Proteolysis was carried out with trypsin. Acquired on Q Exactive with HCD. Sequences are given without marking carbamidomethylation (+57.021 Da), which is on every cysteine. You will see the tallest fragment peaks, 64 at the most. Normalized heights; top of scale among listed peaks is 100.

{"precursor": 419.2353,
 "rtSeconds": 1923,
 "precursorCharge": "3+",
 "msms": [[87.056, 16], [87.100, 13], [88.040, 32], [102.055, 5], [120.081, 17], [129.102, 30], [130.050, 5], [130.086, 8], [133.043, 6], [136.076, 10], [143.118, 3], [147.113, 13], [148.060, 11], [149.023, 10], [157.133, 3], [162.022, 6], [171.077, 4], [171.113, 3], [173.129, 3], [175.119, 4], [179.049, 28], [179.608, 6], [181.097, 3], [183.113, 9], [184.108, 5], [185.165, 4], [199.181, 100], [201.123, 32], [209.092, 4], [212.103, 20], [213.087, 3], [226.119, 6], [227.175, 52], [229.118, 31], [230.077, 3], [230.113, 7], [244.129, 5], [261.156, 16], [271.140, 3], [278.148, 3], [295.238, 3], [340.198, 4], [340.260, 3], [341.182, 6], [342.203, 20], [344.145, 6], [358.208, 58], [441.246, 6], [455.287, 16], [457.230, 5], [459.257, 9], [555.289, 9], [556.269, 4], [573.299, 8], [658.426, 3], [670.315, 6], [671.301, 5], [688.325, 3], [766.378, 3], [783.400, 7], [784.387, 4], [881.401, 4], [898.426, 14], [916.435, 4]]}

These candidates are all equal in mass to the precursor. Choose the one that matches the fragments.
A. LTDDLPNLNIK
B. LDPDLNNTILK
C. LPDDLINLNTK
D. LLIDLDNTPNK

D fits best.

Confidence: confident, 99%
Peak annotations: 87.056 is imm N, 88.040 is imm D, 129.102 is y1-H2O, 130.086 is y1-NH3, 147.113 is y1, 179.608 is y3(2+), 184.108 is internal PN-CO, 199.181 is a2, 201.123 is internal ID-CO, 212.103 is internal PN, 227.175 is b2, 229.118 is internal ID, 230.077 is internal DN, 244.129 is y2-NH3, 261.156 is y2, 278.148 is y5-H2O(2+), 340.198 is y3-H2O, 340.260 is b3, 341.182 is y3-NH3, 342.203 is internal LID, 344.145 is internal DLD, 358.208 is y3, 441.246 is y4-H2O, 455.287 is b4, 457.230 is internal IDLD, 459.257 is y4, 555.289 is y5-H2O, 556.269 is y5-NH3, 573.299 is y5, 670.315 is y6-H2O, 671.301 is y6-NH3, 688.325 is y6, 783.400 is y7-H2O, 784.387 is y7-NH3, 898.426 is y8-H2O, 916.435 is y8